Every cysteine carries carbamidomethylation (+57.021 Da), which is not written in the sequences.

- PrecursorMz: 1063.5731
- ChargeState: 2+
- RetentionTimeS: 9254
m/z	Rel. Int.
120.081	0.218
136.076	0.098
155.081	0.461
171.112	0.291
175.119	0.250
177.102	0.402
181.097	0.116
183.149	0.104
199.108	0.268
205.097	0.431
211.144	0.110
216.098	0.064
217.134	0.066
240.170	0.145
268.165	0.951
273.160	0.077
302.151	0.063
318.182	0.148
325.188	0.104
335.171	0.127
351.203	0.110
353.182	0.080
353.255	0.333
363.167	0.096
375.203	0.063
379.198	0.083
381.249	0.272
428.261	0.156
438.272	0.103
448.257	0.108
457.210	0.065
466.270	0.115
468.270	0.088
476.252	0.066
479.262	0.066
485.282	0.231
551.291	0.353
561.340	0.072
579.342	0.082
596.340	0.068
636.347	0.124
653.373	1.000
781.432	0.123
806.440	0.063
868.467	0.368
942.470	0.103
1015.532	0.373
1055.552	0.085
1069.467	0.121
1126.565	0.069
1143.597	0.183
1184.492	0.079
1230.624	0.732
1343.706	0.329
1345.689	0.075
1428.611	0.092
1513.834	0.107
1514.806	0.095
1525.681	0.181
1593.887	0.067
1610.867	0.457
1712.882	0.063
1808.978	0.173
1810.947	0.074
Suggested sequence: GFLPTPGLISQFSQPAGPGVR
Certainty: 99%
Mods: none; Formula: C98H152N26O27; Precursor mass error: -0.2 ppm; Intensity explained: 70%; Source protein: Biotin carboxylase (PMI3559, B4EWF1); Location: 355-375; Observed mass: 2125.132 Da
Fragment matches:
mz,ion
175.119,y1
428.261,y4
485.282,y5
653.373,y7
781.432,y8
868.467,y9
1015.532,y10
1143.597,y11
1230.624,y12
1343.706,y13
1610.867,y16
1808.978,y18
205.097,b2
318.182,b3
636.347,y7-NH3
1126.565,y11-NH3
177.102,a2
155.081,int PG
171.112,int GL
181.097,int PT-H2O
183.149,int LP-CO
199.108,int PT
211.144,int LP
216.098,int SQ
268.165,int PGL
353.182,int PTPG
381.249,int PGLI
479.262,int PAGPGV
596.340,int PGLISQ
120.081,F immonium
Looks chimeric with: AAGYILSEHITSPLNVPPFDNSAMDGYGVR/3 at m/z 1064.52, with b4 363.167, b5 476.252, y5 551.291, b9 942.470, b10 1055.552, y10 1069.467, y14 1525.681

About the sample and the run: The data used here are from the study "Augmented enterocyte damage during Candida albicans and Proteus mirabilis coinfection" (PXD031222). Species in the dataset: Candida albicans and Proteus mirabilis HI4320. Enzyme: trypsin. Which instrument? Q Exactive HF.